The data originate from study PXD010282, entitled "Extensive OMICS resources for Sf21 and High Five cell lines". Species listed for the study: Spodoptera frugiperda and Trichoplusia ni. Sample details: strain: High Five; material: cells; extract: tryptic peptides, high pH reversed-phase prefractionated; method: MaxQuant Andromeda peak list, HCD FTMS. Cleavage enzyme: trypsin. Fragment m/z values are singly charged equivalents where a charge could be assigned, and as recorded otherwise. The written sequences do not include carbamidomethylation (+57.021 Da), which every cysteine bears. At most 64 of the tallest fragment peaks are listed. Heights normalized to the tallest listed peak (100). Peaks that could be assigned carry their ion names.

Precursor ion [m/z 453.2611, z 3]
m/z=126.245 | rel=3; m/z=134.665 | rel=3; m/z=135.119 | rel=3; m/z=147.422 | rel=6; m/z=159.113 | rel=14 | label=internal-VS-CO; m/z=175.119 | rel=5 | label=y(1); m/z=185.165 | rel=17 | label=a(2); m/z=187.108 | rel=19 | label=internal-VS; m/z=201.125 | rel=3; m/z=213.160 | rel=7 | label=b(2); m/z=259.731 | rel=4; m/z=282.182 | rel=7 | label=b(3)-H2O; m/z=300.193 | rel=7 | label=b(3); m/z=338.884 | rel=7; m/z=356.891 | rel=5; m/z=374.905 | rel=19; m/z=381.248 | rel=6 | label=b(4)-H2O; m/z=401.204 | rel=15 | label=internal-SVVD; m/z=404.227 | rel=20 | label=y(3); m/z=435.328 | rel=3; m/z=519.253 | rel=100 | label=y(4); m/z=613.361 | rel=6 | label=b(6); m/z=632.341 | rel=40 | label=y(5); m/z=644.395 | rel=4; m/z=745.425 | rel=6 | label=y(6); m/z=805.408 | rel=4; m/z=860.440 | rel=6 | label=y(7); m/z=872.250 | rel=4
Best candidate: LVSVVDIIDQTR
Assignment confidence: high, 99%
Could also be: none
Molecular formula: C59H104N16O20
Precursor mass error: +0.1 ppm
Bonds covered: 8 of 11
Taxon: Trichoplusia ni
Observed mass: 1356.761 Da
Order taken from the database: L1-V2, Q10-T11